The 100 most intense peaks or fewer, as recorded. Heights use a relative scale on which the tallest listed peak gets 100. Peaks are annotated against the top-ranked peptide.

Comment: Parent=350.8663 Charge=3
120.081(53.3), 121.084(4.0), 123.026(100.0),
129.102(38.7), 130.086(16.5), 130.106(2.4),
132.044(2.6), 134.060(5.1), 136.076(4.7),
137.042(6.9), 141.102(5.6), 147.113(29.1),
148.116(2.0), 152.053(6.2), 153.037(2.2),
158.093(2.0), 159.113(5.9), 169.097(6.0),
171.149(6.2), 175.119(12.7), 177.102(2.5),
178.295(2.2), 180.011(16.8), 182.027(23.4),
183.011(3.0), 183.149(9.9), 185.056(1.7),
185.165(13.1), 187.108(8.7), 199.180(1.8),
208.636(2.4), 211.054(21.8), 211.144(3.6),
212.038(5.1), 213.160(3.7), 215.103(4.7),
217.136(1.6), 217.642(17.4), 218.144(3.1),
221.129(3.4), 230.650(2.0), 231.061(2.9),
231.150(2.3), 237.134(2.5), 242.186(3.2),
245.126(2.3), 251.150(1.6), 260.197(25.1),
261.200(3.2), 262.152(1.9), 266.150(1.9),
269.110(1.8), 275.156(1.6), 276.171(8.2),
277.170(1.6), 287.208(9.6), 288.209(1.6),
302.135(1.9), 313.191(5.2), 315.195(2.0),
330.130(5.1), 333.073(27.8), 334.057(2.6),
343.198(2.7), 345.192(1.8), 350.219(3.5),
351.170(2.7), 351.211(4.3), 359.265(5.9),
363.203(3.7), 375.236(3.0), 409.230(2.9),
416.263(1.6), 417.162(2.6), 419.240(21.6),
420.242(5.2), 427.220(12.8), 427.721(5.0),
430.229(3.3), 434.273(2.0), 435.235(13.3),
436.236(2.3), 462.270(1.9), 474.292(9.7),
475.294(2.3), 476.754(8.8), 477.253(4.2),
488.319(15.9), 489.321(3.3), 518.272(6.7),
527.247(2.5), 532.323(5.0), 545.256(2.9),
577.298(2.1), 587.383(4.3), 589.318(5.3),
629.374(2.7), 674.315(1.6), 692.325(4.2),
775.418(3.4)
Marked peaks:
- Imm-F, 120.08
- Imm-F M+1, 121.08
- y1-H2O, 129.10
- y1-NH3, 130.09
- y1-H2O M+1, 130.11
- y1, 147.11
- y1 M+1, 148.12
- y2-H2O, 242.19
- y2, 260.20
- y2 M+1, 261.20
- b2, 276.17
- int. SVD, 302.14
- int. VDD, 330.13
- precursor-NH3(3+), 345.19
- y3, 359.27
- b3, 363.20
- int. SVDD, 417.16
- int. KSVD, 430.23
- a4, 434.27
- b4, 462.27
- y4, 474.29
- y4 M+1, 475.29
- b5, 577.30
- y5, 589.32
- b6-H2O, 674.32
- b6, 692.33
- y7, 775.42
Best hit: FKSVDDVIK (99%)
Modified residues: none
Chemical formula: C48H79N11O15
Share of listed intensity explained: 32%
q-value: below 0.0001
Protein: Aldehyde dehydrogenase 1A1 (Aldh1a1, P24549)
Protein's organism: Mus musculus
Neutral mass: 1049.577 Da

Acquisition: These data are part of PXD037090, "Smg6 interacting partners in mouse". The sample was sourced from Mus musculus. Sample details: material: chromatoid body from testis; genotype: Smg6 germ-cell conditional knockout (Ngn3-Cre); extract: DDX4 immunoprecipitation (chromatoid body isolation). Proteolysis: trypsin. Run on LTQ Orbitrap Elite, fragmented with HCD.